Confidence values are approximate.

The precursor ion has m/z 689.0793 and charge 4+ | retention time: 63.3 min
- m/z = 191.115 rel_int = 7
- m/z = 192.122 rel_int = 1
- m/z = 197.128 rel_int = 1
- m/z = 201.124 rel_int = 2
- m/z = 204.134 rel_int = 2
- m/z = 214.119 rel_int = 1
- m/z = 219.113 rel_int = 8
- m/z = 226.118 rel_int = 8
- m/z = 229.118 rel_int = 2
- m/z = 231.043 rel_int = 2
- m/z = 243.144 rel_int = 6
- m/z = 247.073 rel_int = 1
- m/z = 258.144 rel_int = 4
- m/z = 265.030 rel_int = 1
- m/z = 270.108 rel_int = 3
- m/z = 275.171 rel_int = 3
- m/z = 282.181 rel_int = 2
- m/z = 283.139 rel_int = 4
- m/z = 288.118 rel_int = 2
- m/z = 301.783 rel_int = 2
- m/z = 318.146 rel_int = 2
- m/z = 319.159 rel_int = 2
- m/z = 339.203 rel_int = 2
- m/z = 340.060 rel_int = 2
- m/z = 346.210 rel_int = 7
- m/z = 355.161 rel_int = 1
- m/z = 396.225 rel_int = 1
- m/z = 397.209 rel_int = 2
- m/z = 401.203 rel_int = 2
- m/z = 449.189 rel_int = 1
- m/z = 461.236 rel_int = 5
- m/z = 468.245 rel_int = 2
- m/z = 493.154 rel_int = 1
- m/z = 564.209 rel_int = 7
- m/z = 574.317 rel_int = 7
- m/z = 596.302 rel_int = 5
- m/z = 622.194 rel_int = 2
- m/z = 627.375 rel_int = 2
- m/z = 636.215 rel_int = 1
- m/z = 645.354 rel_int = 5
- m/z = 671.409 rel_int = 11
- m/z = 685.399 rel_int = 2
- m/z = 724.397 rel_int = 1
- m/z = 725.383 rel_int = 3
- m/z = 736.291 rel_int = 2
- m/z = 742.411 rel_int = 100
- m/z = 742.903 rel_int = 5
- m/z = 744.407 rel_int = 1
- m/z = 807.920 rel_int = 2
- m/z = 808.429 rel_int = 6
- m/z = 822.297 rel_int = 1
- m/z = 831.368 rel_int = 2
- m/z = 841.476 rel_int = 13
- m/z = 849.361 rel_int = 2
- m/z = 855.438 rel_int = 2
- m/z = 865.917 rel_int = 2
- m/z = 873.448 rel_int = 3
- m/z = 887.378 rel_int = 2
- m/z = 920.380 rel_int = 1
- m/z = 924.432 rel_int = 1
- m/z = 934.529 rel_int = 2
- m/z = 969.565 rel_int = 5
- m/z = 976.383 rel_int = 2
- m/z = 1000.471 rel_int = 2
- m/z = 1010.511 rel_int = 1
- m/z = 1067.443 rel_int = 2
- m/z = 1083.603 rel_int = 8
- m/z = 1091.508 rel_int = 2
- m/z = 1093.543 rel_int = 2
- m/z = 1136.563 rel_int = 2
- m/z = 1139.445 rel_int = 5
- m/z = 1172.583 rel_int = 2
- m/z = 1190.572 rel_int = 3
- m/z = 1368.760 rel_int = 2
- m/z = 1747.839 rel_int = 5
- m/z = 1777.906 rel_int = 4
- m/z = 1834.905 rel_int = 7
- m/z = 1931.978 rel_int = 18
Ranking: {"VNC[Glutathione]ISPGYMDTALNKVPALDAQK": 0.90}
Mods: glutathionylation on C3
Calculated monoisotopic mass: 2752.2870 Da
Matched intensity: 68%
Bond coverage: 16 of 22
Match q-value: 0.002
Source protein: D-arabinitol 2-dehydrogenase (SMACR_06320, A0A8S8ZYX7)
Position in protein: 295-317
Species: Sordaria macrospora
Measured neutral mass: 2752.288 Da
Order not shown by the fragments: V1-N2, I4-S5, M9-D10, T11-L13, Q22-K23
Identified fragments: 742.411 y7, 1931.978 y18, 841.476 y8, 1083.603 y10, 346.210 y3, 1834.905 y17, 564.209 int. PGYMD, 574.317 y5, 243.144 int. NK, 596.302 int. PALDAQ, 1139.445 b8, 461.236 y4, 969.565 y9, 645.354 y6, 1777.906 y16, 258.144 y2-NH3, 725.383 y7-NH3, 275.171 y2, 270.108 int. DTA-H2O, 807.920 y15^2, 318.146 int. PGY, 468.245 int. PALDA, 397.209 int. PALD, 288.118 int. DTA, 229.118 int. LD, 622.194 b3, 976.383 b7, 282.181 int. PAL, 1368.760 y13, 401.203 int. DTAL, 201.124 int. IS, 724.397 y7-H2O, 247.073 int. MD, 822.297 b5, 214.119 b2, 197.128 int. VP

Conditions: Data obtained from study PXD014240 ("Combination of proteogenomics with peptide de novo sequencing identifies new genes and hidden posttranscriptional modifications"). The specimen is from Sordaria macrospora. Conditions of this sample: strain: R19027 (wild type); genotype: wild type; genome: PRJNA391581; material: mycelium; time: 7 days; medium: BMM liquid medium; method: trypsin digestion, pH 8. Digestion enzyme: trypsin.